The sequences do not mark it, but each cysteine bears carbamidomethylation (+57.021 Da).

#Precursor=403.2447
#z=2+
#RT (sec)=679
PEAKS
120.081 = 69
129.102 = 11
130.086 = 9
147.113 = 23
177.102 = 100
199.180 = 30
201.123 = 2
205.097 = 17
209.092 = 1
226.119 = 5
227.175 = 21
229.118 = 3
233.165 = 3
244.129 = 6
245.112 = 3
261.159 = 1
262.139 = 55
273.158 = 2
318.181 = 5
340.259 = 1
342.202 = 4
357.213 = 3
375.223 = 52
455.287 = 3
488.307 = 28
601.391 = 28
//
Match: FGIILDK (99%)
Molecular formula: C39H64N8O10
Matched intensity: 97%
Bond coverage: 5 of 6
Order not fixed by the main ion series: F1-G2
Fragment annotation: imm(F) (120.081) | y1-H2O (129.102) | y1-NH3 (130.086) | y1 (147.113) | a2 (177.102) | int. II-CO (199.180) | int. LD-CO (201.123) | b2 (205.097) | int. II (227.175) | int. LD (229.118) | y2-H2O (244.129) | y2-NH3 (245.112) | y2 (262.139) | b3 (318.181) | int. IIL (340.259) | int. ILD (342.202) | y3-H2O (357.213) | y3 (375.223) | int. IILD (455.287) | y4 (488.307) | y5 (601.391)

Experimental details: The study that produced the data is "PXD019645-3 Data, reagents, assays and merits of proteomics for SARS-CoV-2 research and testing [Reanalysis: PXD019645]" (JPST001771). Proteins were subjected to digestion with trypsin. What were the spectra measured on? Orbitrap Fusion Lumos.